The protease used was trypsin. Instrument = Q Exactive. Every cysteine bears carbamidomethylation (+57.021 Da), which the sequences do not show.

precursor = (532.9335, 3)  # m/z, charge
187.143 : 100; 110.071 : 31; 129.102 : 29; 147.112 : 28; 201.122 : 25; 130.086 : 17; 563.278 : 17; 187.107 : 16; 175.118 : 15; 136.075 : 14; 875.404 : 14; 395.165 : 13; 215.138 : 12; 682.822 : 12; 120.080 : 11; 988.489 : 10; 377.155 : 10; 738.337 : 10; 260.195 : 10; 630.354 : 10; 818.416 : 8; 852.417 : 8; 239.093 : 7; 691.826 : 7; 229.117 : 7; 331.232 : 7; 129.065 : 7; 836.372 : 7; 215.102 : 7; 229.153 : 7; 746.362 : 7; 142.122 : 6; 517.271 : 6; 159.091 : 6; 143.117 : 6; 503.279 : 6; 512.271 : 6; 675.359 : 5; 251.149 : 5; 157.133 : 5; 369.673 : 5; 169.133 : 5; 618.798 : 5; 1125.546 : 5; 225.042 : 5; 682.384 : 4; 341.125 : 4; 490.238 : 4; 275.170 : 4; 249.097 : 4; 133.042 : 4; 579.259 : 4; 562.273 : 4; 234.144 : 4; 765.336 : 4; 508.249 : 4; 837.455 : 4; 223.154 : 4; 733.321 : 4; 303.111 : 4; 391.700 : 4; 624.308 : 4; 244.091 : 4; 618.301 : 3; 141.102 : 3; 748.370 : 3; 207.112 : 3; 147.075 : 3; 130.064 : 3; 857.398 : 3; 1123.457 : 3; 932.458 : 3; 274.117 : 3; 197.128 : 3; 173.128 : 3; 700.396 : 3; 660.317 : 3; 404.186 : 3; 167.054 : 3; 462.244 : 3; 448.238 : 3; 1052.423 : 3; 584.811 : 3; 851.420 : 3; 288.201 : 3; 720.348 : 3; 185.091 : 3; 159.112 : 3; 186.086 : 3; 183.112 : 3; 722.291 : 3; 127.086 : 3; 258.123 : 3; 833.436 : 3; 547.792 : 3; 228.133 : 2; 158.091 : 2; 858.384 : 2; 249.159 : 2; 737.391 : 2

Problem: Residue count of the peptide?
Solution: Residue count: 14.

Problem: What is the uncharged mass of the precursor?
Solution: Neutral mass: 1595.779 Da; formula: (m/z − 1.00728) × 3.

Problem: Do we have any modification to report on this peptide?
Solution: No.

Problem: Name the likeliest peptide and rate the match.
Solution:
* TIEQHIENEGDALK	secure, 99%

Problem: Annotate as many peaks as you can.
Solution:
m/z 110.071: H immonium
m/z 129.102: y1-H2O
m/z 130.086: y1-NH3
m/z 147.112: y1
m/z 187.143: a2
m/z 197.128: b2-H2O
m/z 215.138: b2
m/z 223.154: internal-HI-CO
m/z 244.091: internal-EN
m/z 251.149: internal-HI
m/z 260.195: y2
m/z 331.232: y3
m/z 377.155: internal-EQH-H2O
m/z 395.165: internal-EQH
m/z 503.279: y5
m/z 508.249: internal-IEQH
m/z 563.278: y10 2+
m/z 618.301: y11-H2O 2+
m/z 618.798: y11-NH3 2+
m/z 682.822: y12-H2O 2+
m/z 691.826: y12 2+
m/z 746.362: y7
m/z 748.370: y13 2+
m/z 851.420: b7
m/z 857.398: y8-H2O
m/z 858.384: y8-NH3
m/z 875.404: y8
m/z 988.489: y9
m/z 1125.546: y10

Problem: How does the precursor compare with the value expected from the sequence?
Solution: Computed m/z 532.9336, giving -0.3 ppm error.